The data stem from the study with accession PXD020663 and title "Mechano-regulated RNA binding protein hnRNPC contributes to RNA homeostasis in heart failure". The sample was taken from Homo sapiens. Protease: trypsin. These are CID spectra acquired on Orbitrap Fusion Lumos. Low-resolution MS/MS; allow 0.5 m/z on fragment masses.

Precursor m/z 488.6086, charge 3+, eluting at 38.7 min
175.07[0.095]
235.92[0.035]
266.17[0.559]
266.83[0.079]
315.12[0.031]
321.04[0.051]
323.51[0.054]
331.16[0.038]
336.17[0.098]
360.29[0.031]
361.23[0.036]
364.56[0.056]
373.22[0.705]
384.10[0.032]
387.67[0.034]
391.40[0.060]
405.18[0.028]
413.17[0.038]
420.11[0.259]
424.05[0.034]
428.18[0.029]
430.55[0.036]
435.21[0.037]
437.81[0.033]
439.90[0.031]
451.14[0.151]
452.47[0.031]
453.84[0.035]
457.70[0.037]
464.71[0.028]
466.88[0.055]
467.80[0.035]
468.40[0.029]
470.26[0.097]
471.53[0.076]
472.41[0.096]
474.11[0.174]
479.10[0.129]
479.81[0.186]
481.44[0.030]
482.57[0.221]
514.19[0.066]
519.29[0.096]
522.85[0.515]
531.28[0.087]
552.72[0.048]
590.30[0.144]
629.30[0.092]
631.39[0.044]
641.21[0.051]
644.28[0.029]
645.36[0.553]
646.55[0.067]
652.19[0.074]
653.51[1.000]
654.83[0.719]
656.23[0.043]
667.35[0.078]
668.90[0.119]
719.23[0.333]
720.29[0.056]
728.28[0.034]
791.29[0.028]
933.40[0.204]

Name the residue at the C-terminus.
Residue: arginine (R).

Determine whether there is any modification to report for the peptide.
Yes. Modification list: a TMTpro tag on the N-terminus.

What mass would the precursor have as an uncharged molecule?
Neutral mass = 3 × (m/z − 1.00728) = 1462.804 Da.

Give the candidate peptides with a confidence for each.
[+304.2071]-DVAEVDTVRR - very high

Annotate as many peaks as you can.
175.07	y1
266.17	y4 2+
331.16	y2
373.22	y6 2+
413.17	y3-NH3
420.11	b1
437.81	y7 2+
482.57	precursor-H2O 3+
519.29	b2
522.85	y9 2+
531.28	y4
590.30	b3
629.30	y5-NH3
645.36	b9 2+
719.23	b4
720.29	b4 iso1
933.40	b6

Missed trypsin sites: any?
1, on the C-terminal side of R9.

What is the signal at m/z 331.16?
Identity of m/z 331.16: y2 - the last 2 residues (RR), charge 1+.

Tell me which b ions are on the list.
b1, b2, b3, b4, b6 and b9.

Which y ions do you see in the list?
y1, y2, y4, y6, y7 and y9.